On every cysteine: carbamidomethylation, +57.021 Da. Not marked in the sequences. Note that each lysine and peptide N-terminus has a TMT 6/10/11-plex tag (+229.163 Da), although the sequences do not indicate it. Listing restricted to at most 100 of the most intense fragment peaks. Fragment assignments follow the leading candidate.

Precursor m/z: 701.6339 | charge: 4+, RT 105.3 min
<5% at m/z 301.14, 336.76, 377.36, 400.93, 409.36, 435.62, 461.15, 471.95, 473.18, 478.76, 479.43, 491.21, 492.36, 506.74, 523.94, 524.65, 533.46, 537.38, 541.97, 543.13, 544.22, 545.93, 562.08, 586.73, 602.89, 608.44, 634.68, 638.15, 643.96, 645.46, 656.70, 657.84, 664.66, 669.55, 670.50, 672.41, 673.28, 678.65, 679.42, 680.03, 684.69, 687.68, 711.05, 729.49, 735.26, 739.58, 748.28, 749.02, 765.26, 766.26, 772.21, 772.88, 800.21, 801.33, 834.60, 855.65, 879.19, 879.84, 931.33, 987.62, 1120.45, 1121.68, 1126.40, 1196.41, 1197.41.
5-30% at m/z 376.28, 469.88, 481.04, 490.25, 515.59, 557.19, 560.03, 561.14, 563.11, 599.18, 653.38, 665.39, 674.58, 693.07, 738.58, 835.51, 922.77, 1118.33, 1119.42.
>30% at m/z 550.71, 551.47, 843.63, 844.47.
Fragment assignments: {"y13^2": 843.63, "b8^2": 560.03, "b6^2": 481.04, "y11^2": 738.58, "y2": 490.25, "b8": 1118.33, "b8 13C": 1119.42, "y4": 674.58, "y1": 376.28, "y2 13C": 491.21, "y14^2": 879.19, "y1 13C": 377.36}
Putative peptide: SLIEQCSAPLPPSIFMELANK
Confidence: secure, 99%
Alternatives: none
Modifications: only the fixed ones | Monoisotopic mass: 2802.5066 Da | Precursor error: -0.0 ppm | Intensity explained: 33% | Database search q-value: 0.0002 | From protein: Farnesyl pyrophosphate synthase (Fdps, Q920E5) | Location: 327-347 | Protein's organism: Mus musculus | Precursor neutral mass: 2802.506 Da | Order not shown by the fragments: S1-C6, P9-L10, P11-E17, L18-A19

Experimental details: The sample was obtained from Mus musculus. The enzyme used for digestion was trypsin. Fragmentation: CID. Fragment tolerance: 0.5 m/z.